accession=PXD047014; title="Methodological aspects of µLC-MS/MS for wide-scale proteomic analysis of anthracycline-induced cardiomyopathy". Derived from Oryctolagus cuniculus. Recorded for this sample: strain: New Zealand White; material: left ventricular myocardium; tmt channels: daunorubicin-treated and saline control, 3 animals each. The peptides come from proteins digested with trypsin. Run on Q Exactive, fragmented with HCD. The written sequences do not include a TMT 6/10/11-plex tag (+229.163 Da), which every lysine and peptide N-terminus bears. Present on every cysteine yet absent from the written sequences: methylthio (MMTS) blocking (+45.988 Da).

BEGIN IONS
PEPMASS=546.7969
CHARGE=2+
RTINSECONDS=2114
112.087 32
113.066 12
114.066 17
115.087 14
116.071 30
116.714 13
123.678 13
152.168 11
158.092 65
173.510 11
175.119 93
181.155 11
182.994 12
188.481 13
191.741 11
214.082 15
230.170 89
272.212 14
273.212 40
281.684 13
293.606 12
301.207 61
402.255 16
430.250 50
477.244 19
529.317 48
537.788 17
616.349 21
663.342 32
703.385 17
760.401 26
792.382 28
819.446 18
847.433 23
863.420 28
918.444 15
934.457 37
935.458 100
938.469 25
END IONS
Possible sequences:
1. AEVSSGSAR | 99%
Theoretical neutral mass: 1091.5774 Da
Explained intensity: 62%
Backbone bonds with an ion: 8 of 8
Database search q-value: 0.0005
Species: Oryctolagus cuniculus
Neutral mass: 1091.579 Da
Order taken from the database: none
Marked peaks: {"y1": 175.119, "intact tag": 230.170, "y1-NH3": 158.092, "b1": 301.207, "b2": 430.250, "b3": 529.317, "a1": 273.212, "y7": 663.342, "Imm-R-NH3": 112.087, "y8": 792.382, "b6": 760.401, "b7": 847.433, "b4": 616.349, "y5": 477.244, "a7": 819.446, "precursor-H2O^2": 537.788, "b5": 703.385, "a2": 402.255}